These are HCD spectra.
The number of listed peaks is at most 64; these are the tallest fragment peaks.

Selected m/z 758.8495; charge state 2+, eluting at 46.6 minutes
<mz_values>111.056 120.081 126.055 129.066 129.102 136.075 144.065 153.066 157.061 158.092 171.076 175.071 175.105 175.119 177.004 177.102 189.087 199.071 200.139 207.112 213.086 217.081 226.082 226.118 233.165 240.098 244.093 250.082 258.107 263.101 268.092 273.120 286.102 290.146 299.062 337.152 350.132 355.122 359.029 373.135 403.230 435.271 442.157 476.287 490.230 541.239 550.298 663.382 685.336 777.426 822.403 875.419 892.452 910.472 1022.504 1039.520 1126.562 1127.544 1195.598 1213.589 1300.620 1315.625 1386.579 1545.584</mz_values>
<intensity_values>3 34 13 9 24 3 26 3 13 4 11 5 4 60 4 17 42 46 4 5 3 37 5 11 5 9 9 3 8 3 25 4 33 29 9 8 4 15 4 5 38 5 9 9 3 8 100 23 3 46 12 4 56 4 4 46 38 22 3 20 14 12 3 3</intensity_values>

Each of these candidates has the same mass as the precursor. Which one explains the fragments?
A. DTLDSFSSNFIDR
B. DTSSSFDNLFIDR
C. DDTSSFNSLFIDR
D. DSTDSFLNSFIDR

DTSSSFDNLFIDR, option B.

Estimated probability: 0.99
Ion assignments:
- immonium F, 120.081
- int SS-H2O, 157.061
- y1-NH3, 158.092
- int SS, 175.071
- y1, 175.119
- a2, 189.087
- b2-H2O, 199.071
- b2, 217.081
- int FD, 263.101
- y2-NH3, 273.120
- b3-H2O, 286.102
- y2, 290.146
- int SFD, 350.132
- b4-H2O, 373.135
- y3, 403.230
- int FDNL, 490.230
- y4, 550.298
- y5, 663.382
- y6, 777.426
- y7-NH3, 875.419
- y7, 892.452
- y8, 1039.520
- y9, 1126.562
- y10, 1213.589
- y11, 1300.620